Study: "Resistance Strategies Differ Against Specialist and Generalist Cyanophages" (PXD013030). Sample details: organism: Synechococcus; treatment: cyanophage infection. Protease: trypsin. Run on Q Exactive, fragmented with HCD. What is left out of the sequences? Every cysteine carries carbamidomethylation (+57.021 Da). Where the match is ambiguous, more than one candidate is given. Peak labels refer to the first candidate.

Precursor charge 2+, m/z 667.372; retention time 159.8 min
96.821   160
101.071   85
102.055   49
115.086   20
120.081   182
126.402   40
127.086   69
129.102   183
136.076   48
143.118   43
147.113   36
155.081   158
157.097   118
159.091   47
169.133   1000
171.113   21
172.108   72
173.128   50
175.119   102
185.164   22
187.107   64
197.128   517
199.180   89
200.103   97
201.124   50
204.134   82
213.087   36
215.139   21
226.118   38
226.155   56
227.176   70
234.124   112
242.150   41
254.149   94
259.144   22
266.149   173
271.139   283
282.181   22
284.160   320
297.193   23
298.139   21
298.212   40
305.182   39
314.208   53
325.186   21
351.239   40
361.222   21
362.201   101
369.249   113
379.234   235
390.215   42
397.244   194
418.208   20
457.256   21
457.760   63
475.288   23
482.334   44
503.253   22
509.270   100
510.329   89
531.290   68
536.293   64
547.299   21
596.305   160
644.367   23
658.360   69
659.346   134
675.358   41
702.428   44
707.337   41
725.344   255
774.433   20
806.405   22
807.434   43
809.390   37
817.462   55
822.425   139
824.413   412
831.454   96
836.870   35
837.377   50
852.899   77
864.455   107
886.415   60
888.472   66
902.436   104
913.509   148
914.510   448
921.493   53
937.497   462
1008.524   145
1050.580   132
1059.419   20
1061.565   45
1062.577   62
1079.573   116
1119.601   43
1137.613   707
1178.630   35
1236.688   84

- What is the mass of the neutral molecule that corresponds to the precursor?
  Mass (neutral) 1332.729 Da, computed as (m/z − 1.00728) × 2.

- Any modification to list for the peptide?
  No, none to report.

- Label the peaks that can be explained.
  147.113 y1
204.134 y2
305.182 y3
362.201 y4
509.270 y5
596.305 y6
725.344 y7
824.413 y8
937.497 y9
1050.580 y10
1137.613 y11
1236.688 y12
197.128 b2
284.160 b3
397.244 b4
510.329 b5
129.102 y1-H2O
187.107 y2-NH3
707.337 y7-H2O
806.405 y8-H2O
1119.601 y11-H2O
266.149 b3-H2O
379.234 b4-H2O
169.133 a2
369.249 a4
482.334 a5
658.360 precursor-H2O++
173.128 internal SI-CO
199.180 internal IL-CO
201.124 internal SI
227.176 internal IL
314.208 internal SIL
102.055 immonium E
120.081 immonium F

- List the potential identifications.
  PVSILVESFGTGK
How sure: 0.99

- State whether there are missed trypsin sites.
  None.

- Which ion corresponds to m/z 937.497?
  Identity of m/z 937.497: y9 - the last 9 residues (LVESFGTGK), charge 1+.

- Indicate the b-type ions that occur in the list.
  b2, b3, b4 and b5.

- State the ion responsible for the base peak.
  m/z 169.133 is identified as a2, representing the first 2 residues (PV), charge 1+, minus CO.